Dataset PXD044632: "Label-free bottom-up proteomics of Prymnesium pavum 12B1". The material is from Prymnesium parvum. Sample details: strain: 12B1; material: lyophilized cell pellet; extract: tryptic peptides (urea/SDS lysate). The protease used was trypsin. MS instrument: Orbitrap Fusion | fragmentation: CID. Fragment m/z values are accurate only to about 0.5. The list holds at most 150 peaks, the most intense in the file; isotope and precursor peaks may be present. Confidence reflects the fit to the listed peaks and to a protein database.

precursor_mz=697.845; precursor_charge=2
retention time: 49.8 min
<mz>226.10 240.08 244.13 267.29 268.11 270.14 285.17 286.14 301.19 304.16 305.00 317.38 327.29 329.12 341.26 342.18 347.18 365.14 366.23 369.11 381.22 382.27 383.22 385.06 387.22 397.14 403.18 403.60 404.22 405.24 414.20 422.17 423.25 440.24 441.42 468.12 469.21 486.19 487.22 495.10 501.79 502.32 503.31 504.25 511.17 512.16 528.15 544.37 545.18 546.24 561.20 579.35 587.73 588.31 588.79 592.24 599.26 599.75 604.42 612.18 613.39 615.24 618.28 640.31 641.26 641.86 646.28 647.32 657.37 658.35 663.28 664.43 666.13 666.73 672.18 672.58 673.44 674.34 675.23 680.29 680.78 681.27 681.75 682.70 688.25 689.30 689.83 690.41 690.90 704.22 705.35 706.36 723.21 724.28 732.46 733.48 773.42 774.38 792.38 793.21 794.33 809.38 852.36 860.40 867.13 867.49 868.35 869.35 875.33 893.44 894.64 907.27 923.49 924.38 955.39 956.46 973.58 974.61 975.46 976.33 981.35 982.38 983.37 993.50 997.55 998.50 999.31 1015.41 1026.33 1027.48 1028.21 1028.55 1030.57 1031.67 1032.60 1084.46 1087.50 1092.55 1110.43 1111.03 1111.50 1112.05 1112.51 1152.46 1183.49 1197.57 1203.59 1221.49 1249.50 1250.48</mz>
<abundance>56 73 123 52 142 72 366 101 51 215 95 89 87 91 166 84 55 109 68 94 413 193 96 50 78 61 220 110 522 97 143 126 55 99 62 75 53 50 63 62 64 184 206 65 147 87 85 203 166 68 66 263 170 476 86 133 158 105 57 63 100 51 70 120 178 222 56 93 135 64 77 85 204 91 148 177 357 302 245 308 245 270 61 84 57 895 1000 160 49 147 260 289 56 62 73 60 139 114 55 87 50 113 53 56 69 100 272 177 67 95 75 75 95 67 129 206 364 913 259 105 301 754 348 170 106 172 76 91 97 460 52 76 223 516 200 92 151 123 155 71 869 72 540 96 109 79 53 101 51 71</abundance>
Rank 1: VIGVAYEQDGSTR - good, 90%
Elemental formula: C59H95N17O22 | Calculated monoisotopic mass: 1393.6838 Da | Bonds covered: 6 of 12 | Species: Prymnesium parvum
Fragment matches:
663.28	y6+
792.38	y7+
955.39	y8+
1026.33	y9+
270.14	b3+
369.11	b4+
440.24	b5+
732.46	b7+
860.40	b8+
403.18	y4-NH3+
646.28	y6-NH3+
422.17	b5-H2O+
1015.41	b10-NH3+
1203.59	b12-NH3+
341.26	a4+
689.83	precursor-NH3++